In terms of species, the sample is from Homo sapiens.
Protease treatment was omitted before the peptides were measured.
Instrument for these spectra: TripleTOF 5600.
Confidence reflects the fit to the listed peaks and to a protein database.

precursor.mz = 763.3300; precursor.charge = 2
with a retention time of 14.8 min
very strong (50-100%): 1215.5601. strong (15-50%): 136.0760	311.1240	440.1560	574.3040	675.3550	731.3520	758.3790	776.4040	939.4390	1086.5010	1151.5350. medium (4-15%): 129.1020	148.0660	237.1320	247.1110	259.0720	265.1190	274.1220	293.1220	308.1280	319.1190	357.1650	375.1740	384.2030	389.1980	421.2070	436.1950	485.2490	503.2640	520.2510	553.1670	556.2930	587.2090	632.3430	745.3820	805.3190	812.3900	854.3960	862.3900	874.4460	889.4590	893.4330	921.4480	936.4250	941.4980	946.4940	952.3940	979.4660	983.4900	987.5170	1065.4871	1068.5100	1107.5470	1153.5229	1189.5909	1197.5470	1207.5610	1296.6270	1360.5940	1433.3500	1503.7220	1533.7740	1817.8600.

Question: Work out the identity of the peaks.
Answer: 148.0660 is y1, 311.1240 is y2, 440.1560 is y3, 587.2090 is y4, 952.3940 is y7, 503.2640 is b4, 574.3040 is b5, 675.3550 is b6, 776.4040 is b7, 939.4390 is b8, 1086.5010 is b9, 1215.5601 is b10, 293.1220 is y2-H2O, 384.2030 is b3-H2O, 485.2490 is b4-H2O, 556.2930 is b5-H2O, 758.3790 is b7-H2O, 921.4480 is b8-H2O, 1068.5100 is b9-H2O, 1151.5350 is b10-CH4SO, 1197.5470 is b10-H2O, 1360.5940 is b11-H2O, 247.1110 is internal-TY-H2O, 265.1190 is internal-TY, 274.1220 is internal-SW, 357.1650 is internal-SWT-H2O, 375.1740 is internal-SWT, 136.0760 is imm. Y

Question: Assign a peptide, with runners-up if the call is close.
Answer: {"KSWTATTYM(+15.99)EYE": 0.99}

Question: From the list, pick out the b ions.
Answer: b4, b5, b6, b7, b8, b9 and b10.